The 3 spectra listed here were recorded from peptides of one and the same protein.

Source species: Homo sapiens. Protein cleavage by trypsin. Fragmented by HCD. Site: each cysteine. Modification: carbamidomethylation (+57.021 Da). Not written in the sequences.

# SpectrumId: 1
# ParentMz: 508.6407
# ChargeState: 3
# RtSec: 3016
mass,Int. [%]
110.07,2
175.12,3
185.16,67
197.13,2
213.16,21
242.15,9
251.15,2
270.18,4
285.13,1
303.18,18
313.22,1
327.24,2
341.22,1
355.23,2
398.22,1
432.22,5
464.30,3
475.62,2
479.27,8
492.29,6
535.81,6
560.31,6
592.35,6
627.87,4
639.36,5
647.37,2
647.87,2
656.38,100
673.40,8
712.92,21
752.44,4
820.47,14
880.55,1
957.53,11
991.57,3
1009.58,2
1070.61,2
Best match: VLGALLHFLKEQR - secure, 99%
Fragment ions: [(110.07, "Imm-H"), (175.12, "y1"), (185.16, "a2"), (213.16, "b2"), (242.15, "LGA internal"), (251.15, "LH internal"), (270.18, "b3"), (285.13, "HF internal"), (303.18, "y2"), (313.22, "a4"), (341.22, "b4"), (355.23, "LGAL internal"), (398.22, "LHF internal"), (432.22, "y3"), (475.62, "y12^3"), (479.27, "y7^2"), (535.81, "y8^2"), (560.31, "y4"), (592.35, "y9^2"), (627.87, "y10^2"), (647.37, "y11-H2O^2"), (647.87, "y11-NH3^2"), (656.38, "y11^2"), (673.40, "y5"), (712.92, "y12^2"), (820.47, "y6"), (957.53, "y7"), (1070.61, "y8")]

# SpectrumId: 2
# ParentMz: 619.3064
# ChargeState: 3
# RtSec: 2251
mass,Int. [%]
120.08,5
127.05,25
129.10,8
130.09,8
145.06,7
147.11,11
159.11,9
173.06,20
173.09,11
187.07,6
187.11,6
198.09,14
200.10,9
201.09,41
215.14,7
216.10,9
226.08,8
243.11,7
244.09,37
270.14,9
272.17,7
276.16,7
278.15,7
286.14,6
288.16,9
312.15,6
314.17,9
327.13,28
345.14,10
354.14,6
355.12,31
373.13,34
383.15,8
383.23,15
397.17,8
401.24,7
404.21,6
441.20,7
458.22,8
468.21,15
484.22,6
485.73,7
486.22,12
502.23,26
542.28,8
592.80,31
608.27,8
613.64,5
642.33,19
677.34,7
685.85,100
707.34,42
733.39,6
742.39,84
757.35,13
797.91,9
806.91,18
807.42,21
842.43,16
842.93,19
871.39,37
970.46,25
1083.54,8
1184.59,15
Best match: GDAQ(deam)ISVTLVNHSEQEK - secure, 99%
Fragment ions: [(129.10, "y1-H2O"), (130.09, "y1-NH3"), (145.06, "a2"), (147.11, "y1"), (159.11, "SV-CO internal"), (173.06, "b2"), (173.09, "AQ(deam)-CO internal"), (187.07, "DA internal"), (187.11, "SV internal"), (201.09, "AQ(deam) internal"), (215.14, "TL internal"), (216.10, "a3"), (226.08, "b3-H2O"), (244.09, "b3"), (270.14, "SVT-H2O internal"), (276.16, "y2"), (288.16, "SVT internal"), (314.17, "AQ(deam)I internal"), (345.14, "a4"), (354.14, "HSE internal"), (355.12, "b4-H2O"), (373.13, "b4"), (401.24, "ISVT internal"), (404.21, "y3"), (458.22, "a5"), (468.21, "b5-H2O"), (485.73, "y8^2"), (486.22, "b5"), (542.28, "y9^2"), (592.80, "y10^2"), (642.33, "y11^2"), (677.34, "y12-NH3^2"), (685.85, "y12^2"), (733.39, "y13-H2O^2"), (742.39, "y13^2"), (757.35, "y6"), (797.91, "y14-H2O^2"), (806.91, "y14^2"), (807.42, "y14^2+i"), (842.43, "y15^2"), (842.93, "y15^2+i"), (871.39, "y7"), (970.46, "y8"), (1083.54, "y9"), (1184.59, "y10")]

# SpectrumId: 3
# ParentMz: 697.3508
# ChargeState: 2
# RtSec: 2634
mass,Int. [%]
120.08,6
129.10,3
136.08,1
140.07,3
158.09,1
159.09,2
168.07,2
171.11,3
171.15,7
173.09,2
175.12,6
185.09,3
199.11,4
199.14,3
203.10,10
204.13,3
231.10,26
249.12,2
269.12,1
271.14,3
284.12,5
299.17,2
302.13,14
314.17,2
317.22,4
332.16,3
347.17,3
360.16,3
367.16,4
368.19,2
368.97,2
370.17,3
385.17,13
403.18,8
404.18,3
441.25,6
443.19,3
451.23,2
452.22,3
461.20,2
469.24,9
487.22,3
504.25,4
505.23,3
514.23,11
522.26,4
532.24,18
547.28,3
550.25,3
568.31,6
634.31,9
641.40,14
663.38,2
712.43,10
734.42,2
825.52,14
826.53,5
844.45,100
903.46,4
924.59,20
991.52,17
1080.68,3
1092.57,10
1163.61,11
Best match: TQ(deam)ATFPISSLGDR - secure, 99%
Fragment ions: [(120.08, "Imm-F"), (158.09, "y1-NH3"), (171.11, "LG internal"), (173.09, "AT internal"), (175.12, "y1"), (203.10, "a2"), (231.10, "b2"), (249.12, "TF internal"), (284.12, "b3-H2O"), (302.13, "b3"), (347.17, "y3"), (385.17, "b4-H2O"), (403.18, "b4"), (522.26, "a5"), (532.24, "b5-H2O"), (547.28, "y5"), (550.25, "b5"), (634.31, "y6"), (844.45, "y8"), (991.52, "y9"), (1092.57, "y10"), (1163.61, "y11")]

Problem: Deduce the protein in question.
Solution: Protein 4.2 (EPB42, P16452).

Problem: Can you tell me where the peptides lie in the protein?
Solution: TQATFPISSLGDR (75-87), VLGALLHFLKEQR (214-226), GDAQISVTLVNHSEQEK (489-505).

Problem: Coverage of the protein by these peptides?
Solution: 43 of 691 residues covered (6%).